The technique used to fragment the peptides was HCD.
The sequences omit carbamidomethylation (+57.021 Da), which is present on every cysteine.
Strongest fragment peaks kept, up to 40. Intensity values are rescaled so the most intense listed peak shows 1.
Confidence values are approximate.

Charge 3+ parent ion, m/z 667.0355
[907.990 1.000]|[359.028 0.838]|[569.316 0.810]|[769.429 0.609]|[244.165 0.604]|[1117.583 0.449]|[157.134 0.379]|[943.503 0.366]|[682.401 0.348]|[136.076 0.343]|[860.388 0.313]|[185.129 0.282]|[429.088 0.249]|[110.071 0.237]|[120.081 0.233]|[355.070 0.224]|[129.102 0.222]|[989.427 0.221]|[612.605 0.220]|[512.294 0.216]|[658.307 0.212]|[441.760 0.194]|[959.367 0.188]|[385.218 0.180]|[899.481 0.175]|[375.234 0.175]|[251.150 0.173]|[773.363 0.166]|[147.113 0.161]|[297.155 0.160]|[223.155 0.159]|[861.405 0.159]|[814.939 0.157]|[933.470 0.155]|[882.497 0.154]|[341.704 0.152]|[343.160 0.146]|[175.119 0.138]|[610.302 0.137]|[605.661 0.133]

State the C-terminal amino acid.
The residue is arginine (R).

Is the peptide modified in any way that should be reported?
Negative.

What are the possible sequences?
LASVTRISSSDLSLGHVTR, confident, 99%

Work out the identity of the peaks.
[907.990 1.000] y17++|[359.028 0.838] ?|[569.316 0.810] y5|[769.429 0.609] y7|[244.165 0.604] a3|[1117.583 0.449] b11|[157.134 0.379] a2|[943.503 0.366] y18++|[682.401 0.348] y6|[136.076 0.343] ?|[860.388 0.313] ?|[185.129 0.282] b2|[429.088 0.249] ?|[110.071 0.237] immonium H|[120.081 0.233] ?|[355.070 0.224] ?|[129.102 0.222] ?|[989.427 0.221] ?|[612.605 0.220] ?|[512.294 0.216] y4|[658.307 0.212] ?|[441.760 0.194] y8++|[959.367 0.188] ?|[385.218 0.180] y7++|[899.481 0.175] y17-NH3++|[375.234 0.175] y3|[251.150 0.173] ?|[773.363 0.166] ?|[147.113 0.161] ?|[297.155 0.160] ?|[223.155 0.159] ?|[861.405 0.159] ?|[814.939 0.157] y15++|[933.470 0.155] ?|[882.497 0.154] ?|[341.704 0.152] y6++|[343.160 0.146] ?|[175.119 0.138] y1|[610.302 0.137] ?|[605.661 0.133] y17+++